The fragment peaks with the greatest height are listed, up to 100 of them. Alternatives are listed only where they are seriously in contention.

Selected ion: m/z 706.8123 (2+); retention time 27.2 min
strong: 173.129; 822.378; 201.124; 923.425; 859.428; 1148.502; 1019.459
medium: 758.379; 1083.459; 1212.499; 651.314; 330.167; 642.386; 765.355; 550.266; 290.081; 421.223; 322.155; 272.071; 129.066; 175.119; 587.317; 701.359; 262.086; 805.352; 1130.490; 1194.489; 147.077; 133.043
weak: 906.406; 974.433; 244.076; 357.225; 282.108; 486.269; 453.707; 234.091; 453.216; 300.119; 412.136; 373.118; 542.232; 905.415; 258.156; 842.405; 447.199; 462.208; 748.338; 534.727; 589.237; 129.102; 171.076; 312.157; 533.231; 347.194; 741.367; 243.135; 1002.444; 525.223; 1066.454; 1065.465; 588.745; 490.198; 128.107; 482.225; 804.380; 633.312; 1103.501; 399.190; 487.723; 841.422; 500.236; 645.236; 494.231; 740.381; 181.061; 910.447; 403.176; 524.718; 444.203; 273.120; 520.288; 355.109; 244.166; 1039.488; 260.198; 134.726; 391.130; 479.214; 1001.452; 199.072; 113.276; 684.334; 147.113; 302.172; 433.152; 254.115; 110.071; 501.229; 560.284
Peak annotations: 133.043 [C(cam) immonium], 173.129 [a2], 175.119 [y1], 201.124 [b2], 234.091 [int C(+57.02)T-28], 243.135 [int IE], 244.076 [int C(+57.02)T-18], 258.156 [y2-64], 262.086 [int C(+57.02)T], 272.071 [int EC(+57.02)-18], 273.120 [int TGN], 290.081 [int EC(+57.02)], 302.172 [a3], 312.157 [b3-18], 322.155 [y2], 330.167 [b3], 357.225 [y3-64], 373.118 [int EC(+57.02)T-18], 391.130 [int EC(+57.02)T], 403.176 [y7-17^2], 421.223 [y3], 433.152 [int C(+57.02)TGN], 453.216 [y8-18^2], 453.707 [y8-17^2], 486.269 [y4-64], 490.198 [b4], 542.232 [y9^2], 550.266 [y4], 587.317 [y5-64], 651.314 [y5], 701.359 [y6-64], 758.379 [y7-64], 765.355 [y6], 805.352 [y7-17], 822.378 [y7], 859.428 [y8-64], 905.415 [y8-18], 906.406 [y8-17], 923.425 [y8], 1019.459 [y9-64], 1083.459 [y9], 1148.502 [y10-64], 1194.489 [y10-18], 1212.499 [y10]
Assignment: SIEC(+57.02)TGNTEVM(+15.99)R
How sure: 0.99
Modified residues: carbamidomethylation on C4 and oxidation on M11 | Chemical formula: C54H93N17O23S2 | Theoretical neutral mass: 1411.6072 Da | Precursor mass error: +2.0 ppm | Bond coverage: 10 of 11 | Protein match: Alcohol dehydrogenase 8a (adh8a, Q6P0S5) | Location: 267-278 | Organism: Danio rerio | Order not shown by the fragments: S1-I2

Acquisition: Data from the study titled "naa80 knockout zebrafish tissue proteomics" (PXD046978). Source species: Danio rerio. The sample: material: gut; genotype: wild type. Peptides were produced with trypsin as the protease. Instrument: Orbitrap Exploris 480; fragmentation: HCD.